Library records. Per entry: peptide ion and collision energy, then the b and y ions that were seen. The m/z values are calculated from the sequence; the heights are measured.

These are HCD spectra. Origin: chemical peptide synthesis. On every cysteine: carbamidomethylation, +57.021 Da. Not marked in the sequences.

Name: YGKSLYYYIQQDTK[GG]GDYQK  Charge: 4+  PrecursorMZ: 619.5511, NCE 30
147.113  290 <y1>
221.092  20 <b2>
275.171  100 <y2>
349.187  120 <b3>
356.687  60 <b6++>
426.714  120 <y6++>
436.219  70 <b4>
438.235  320 <y3>
477.238  180 <y7++>
519.750  60 <b8++>
534.258  40 <y12+++>
534.751  60 <y8++>
549.303  290 <b5>
553.262  100 <y4>
598.781  110 <y9++>
610.283  809 <y5>
662.810  370 <y10++>
712.366  999 <b6>
719.352  519 <y11++>
771.378  50 <y18+++>
800.884  380 <y12++>
812.388  40 <b13++>
852.421  190 <y6>
875.430  689 <b7>
882.415  140 <y13++>
953.469  200 <y7>
1038.493  260 <b8>
1068.496  290 <y8>
1151.577  30 <b9>
1196.554  200 <y9>
1324.613  80 <y10>
1437.697  30 <y11>

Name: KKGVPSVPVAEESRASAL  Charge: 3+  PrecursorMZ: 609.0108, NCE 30
129.102  410 <b2++>
132.102  290 <y1>
203.139  110 <y2>
257.197  50 <b2>
348.724  170 <b7++>
397.250  340 <b8++>
413.287  170 <b4>
446.784  170 <b9++>
482.303  90 <b10++>
517.309  60 <y5>
546.824  30 <b11++>
565.296  799 <y11++>
597.372  120 <b6>
604.341  260 <y6>
611.346  50 <b12++>
696.440  979 <b7>
732.912  60 <b14++>
733.384  350 <y7>
768.431  70 <b15++>
811.947  140 <b16++>
847.465  250 <b17++>
862.427  450 <y8>
892.561  100 <b9>
933.464  999 <y9>
963.599  50 <b10>
1032.532  240 <y10>
1129.585  280 <y11>

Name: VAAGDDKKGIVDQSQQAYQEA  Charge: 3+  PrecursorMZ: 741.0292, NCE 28
171.113  297 <b2>
219.098  140 <y2>
242.150  78 <b3>
347.156  125 <y3>
414.198  78 <b5>
510.219  62 <y4>
529.225  78 <b6>
756.886  250 <b15++>
820.916  421 <b16++>
842.437  125 <b9>
856.434  999 <b17++>
937.966  453 <b18++>
955.521  62 <b10>
1001.995  968 <b19++>
1025.987  140 <y19++>
1169.616  62 <b12>

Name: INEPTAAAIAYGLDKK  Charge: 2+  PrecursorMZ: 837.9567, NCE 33
147.113  110 <y1>
228.134  999 <b2>
275.208  320 <y2>
357.177  370 <b3>
390.235  170 <y3>
454.266  10 <y8++>
503.319  50 <y4>
525.303  170 <y10++>
560.340  370 <y5>
560.822  60 <y11++>
611.346  60 <y12++>
626.314  50 <b6>
659.872  509 <y13++>
697.352  50 <b7>
723.404  420 <y6>
724.393  130 <y14++>
768.389  50 <b8>
781.415  20 <y15++>
794.441  609 <y7>
881.473  20 <b9>
907.525  430 <y8>
978.562  549 <y9>
1049.599  500 <y10>
1120.636  330 <y11>
1221.684  240 <y12>
1318.737  869 <y13>
1447.779  90 <y14>
1561.822  20 <y15>

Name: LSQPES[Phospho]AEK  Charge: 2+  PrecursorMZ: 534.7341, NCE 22
147.113  20 <y1>
201.123  110 <b2>
276.155  10 <y2>
329.182  140 <b3>
347.193  10 <y3>
434.676  220 <y7++>
478.192  110 <y8++>
514.191  40 <y4>
722.276  10 <b6>
740.286  999 <y6>
868.345  50 <y7>
922.355  10 <b8>
955.377  130 <y8>

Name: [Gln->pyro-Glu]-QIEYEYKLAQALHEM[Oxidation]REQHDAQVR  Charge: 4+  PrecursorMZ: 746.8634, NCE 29
175.119  350 <y1>
225.123  400 <b2>
354.166  749 <b3>
363.188  100 <y6++>
473.283  579 <y4>
517.229  350 <b4>
517.908  579 <y12+++>
555.602  180 <y13+++>
561.279  100 <b9++>
569.789  110 <y9++>
579.281  140 <y14+++>
588.310  180 <y5>
616.294  90 <b15+++>
621.967  110 <y15+++>
625.309  80 <b10++>
643.307  320 <y10++>
645.646  320 <y16+++>
646.272  310 <b5>
660.827  70 <b11++>
668.328  200 <b16+++>
683.341  639 <y17+++>
707.828  460 <y11++>
717.369  60 <b12++>
725.369  200 <y6>
726.039  809 <y18+++>
776.358  999 <y12++>
780.394  939 <y19+++>
785.899  80 <b13++>
809.335  40 <b6>
823.408  519 <y20+++>
832.900  230 <y13++>
838.057  130 <b20+++>
850.420  60 <b14++>
868.418  320 <y14++>
877.763  270 <y21+++>
920.777  70 <y22+++>
923.938  60 <b15++>
932.448  170 <y15++>
967.966  240 <y16++>
982.470  60 <y8>
1024.508  180 <y17++>
1050.514  180 <b8>
1121.551  110 <b9>
1249.610  60 <b10>

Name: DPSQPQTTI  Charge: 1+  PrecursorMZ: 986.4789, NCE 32
213.087  100 <b2>
233.150  20 <y2>
300.119  90 <b3>
334.197  40 <y3>
428.178  180 <b4>
462.256  40 <y4>
525.230  60 <b5>
559.309  999 <y5>
653.289  60 <b6>
687.367  20 <y6>
754.337  60 <b7>
855.384  30 <b8>
871.452  10 <y8>

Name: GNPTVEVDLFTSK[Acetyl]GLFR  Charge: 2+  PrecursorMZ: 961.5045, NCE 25
322.187  100 <y2>
370.172  60 <b4>
469.241  90 <b5>
492.293  230 <y4>
598.283  90 <b6>
662.398  90 <y5>
697.352  90 <b7>
749.430  250 <y6>
850.478  270 <y7>
875.972  999 <y15++>
997.547  509 <y8>
1072.531  80 <b10>
1110.631  200 <y9>
1225.658  629 <y10>
1324.726  330 <y11>
1453.769  649 <y12>
1552.837  100 <y13>

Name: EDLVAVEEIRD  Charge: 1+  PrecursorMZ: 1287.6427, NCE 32
245.077  80 <b2>
290.146  80 <y2>
358.161  330 <b3>
403.230  350 <y3>
457.229  170 <b4>
528.266  280 <b5>
532.273  250 <y4>
627.335  150 <b6>
661.315  70 <y5>
1043.573  999 <y9>
1154.605  300 <b10>
1158.600  90 <y10>

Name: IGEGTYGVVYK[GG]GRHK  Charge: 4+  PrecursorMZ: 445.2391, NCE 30
147.113  90 <y1>
171.113  60 <b2>
284.172  40 <y2>
300.155  40 <b3>
334.526  30 <y7+++>
357.177  40 <b4>
370.220  70 <y5++>
440.911  10 <y10+++>
451.751  569 <y6++>
458.225  110 <b5>
497.294  220 <y4>
501.286  999 <y7++>
550.820  250 <y8++>
579.331  849 <y9++>
621.288  10 <b6>
660.862  140 <y10++>
678.309  60 <b7>
711.386  30 <y11++>
739.432  170 <y5>
739.897  150 <y12++>
777.378  10 <b8>
902.495  160 <y6>
1001.564  70 <y7>

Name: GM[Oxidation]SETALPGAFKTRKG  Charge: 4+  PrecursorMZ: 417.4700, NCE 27
205.064  20 <b2>
321.191  240 <y9+++>
368.727  20 <y6++>
404.245  30 <y7++>
432.756  140 <y8++>
461.283  40 <y4>
481.283  999 <y9++>
522.186  20 <b5>
537.825  60 <y10++>
573.343  20 <y11++>
589.378  40 <y5>
593.224  80 <b6>
736.446  30 <y6>
807.484  20 <y7>
864.505  40 <y8>

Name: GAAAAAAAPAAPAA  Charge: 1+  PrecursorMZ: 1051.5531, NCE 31
200.103  40 <b3>
258.145  889 <y3>
271.140  170 <b4>
329.182  210 <y4>
342.177  380 <b5>
413.214  679 <b6>
484.251  999 <b7>
497.272  749 <y6>
555.289  420 <b8>
568.309  140 <y7>
652.341  250 <b9>
723.378  240 <b10>
794.416  90 <b11>